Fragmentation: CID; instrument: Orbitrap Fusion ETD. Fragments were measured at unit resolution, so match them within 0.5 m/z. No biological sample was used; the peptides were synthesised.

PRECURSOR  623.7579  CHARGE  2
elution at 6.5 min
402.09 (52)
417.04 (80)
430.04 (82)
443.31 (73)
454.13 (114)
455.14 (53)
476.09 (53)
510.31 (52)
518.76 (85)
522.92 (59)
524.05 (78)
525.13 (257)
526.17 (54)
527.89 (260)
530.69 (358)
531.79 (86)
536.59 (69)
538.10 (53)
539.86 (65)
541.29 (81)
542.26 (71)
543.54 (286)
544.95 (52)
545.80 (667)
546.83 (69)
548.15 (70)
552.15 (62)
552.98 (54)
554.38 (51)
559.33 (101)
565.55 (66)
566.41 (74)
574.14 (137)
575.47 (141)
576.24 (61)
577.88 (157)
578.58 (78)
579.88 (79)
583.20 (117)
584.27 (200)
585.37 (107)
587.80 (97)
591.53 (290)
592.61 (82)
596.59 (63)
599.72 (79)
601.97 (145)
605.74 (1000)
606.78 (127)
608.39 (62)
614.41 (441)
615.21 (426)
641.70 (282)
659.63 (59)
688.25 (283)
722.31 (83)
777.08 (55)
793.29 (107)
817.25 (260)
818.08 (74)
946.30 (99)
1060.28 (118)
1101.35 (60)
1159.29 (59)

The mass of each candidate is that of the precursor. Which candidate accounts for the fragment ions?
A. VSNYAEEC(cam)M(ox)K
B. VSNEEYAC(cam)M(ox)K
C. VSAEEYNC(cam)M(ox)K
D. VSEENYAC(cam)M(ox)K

B - VSNEEYAC(cam)M(ox)K. Count the b and y ions that match: 7 for A, 12 for B, 5 for C and 10 for D.

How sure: 0.99
Fragment assignments: 454.13 = y3 | 525.13 = y4 | 688.25 = y5 | 817.25 = y6 | 946.30 = y7 | 1060.28 = y8 | 530.69 = y8(2+) | 574.14 = y9(2+) | 430.04 = b4 | 559.33 = b5 | 722.31 = b6 | 793.29 = b7 | 402.09 = a4 | 614.41 = precursor-18(2+) | 526.17 = y4 iso1 | 818.08 = y6 iso1